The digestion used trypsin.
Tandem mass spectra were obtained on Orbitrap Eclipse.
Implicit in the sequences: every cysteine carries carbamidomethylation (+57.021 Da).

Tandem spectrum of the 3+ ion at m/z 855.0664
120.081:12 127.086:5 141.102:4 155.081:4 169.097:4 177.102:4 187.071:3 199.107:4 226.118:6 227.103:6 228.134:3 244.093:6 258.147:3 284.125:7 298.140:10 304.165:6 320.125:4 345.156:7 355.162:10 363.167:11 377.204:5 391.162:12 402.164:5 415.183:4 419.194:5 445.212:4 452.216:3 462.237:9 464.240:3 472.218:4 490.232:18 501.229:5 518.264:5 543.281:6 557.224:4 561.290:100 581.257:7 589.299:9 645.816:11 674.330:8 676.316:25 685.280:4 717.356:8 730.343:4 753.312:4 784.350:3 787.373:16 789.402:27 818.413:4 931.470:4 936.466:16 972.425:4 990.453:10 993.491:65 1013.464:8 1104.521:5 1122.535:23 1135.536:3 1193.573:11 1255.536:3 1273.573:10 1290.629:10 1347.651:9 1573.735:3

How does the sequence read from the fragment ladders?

Taking the precursor at m/z 855.0664 with its charge of 3+, we get a neutral mass of 2562.177 Da.

y series | from C-terminus | start H2O + H+ (19.018):
y(n) 377.204: +358.186 = a gap that this step does not resolve
y(n) 464.240: +87.036 = S
y(n) 561.290: +97.050 = P
y(n) 676.316: +115.026 = D
y(n) 789.402: +113.086 = L/I
y(n) 936.466: +147.064 = F
y(n) 993.491: +57.025 = G
y(n) 1122.535: +129.044 = E
y(n) 1193.573: +71.038 = A
y(n) 1290.629: +97.056 = P
y(n) 1347.651: +57.022 = G
y(n) 1573.735: +226.084 = a gap, perhaps E + P
From the last y ion to the intact peptide (MH+): 989.45 = a gap that this step does not resolve

b-ion series, N-terminus onward, starting at 1.007 (a proton):
b(n) 187.071: +186.064 = a gap, perhaps W, or A + D, or E + G
b(n) 244.093: +57.022 = G
b(n) 391.162: +147.069 = F
b(n) 490.232: +99.070 = V
b(n) 589.299: +99.067 = V
b(n) 717.356: +128.057 = Q
b(n) 818.413: +101.057 = T
b(n) 990.453: +172.040 = a gap, perhaps D + G
b(n) 1273.573: +283.120 = a gap, perhaps P + W

Sequence with mass gaps: <gap 186.064>GFVVQT<gap 172.040><gap 226.084>GPAEGFLDPS<gap 358.186>. I and L are not distinguished.

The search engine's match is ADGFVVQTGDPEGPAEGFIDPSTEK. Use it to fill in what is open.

186.064 Da is AD, whose residues add up to 186.064.
172.040 Da is GD, whose residues add up to 172.048.
226.084 Da is PE, whose residues add up to 226.095.
358.186 Da is TEK, whose residues add up to 358.185.
Calculated mass 2562.176 Da; observed 2562.177 Da.

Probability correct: 99%
Assigned peaks: 120.081 F immonium; 127.086 GP-CO internal; 141.102 PA-CO internal; 155.081 GP internal; 169.097 PA internal; 187.071 b2; 199.107 PE-CO internal; 226.118 GPA internal; 227.103 PE internal; 228.134 VQ internal; 244.093 b3; 258.147 y2-H2O; 284.125 PEG internal; 298.140 PAE internal; 304.165 GFV internal; 320.125 DGF internal; 355.162 EGPA internal; 363.167 a4; 377.204 y3; 391.162 b4; 402.164 QTGD internal; 415.183 PSTE internal; 419.194 DGFV internal; 452.216 PEGPA internal; 462.237 a5; 464.240 y4; 472.218 b5-H2O; 490.232 b5; 543.281 y5-H2O; 561.290 y5; 581.257 PEGPAE internal; 589.299 b6; 645.816 y12++; 674.330 y13++; 676.316 y6; 717.356 b7; 730.343 y14-NH3++; 787.373 y15++; 789.402 y7; 818.413 b8; 936.466 y8; 990.453 b10; 993.491 y9; 1104.521 y10-H2O; 1122.535 y10; 1193.573 y11; 1273.573 b13; 1290.629 y12; 1347.651 y13; 1573.735 y15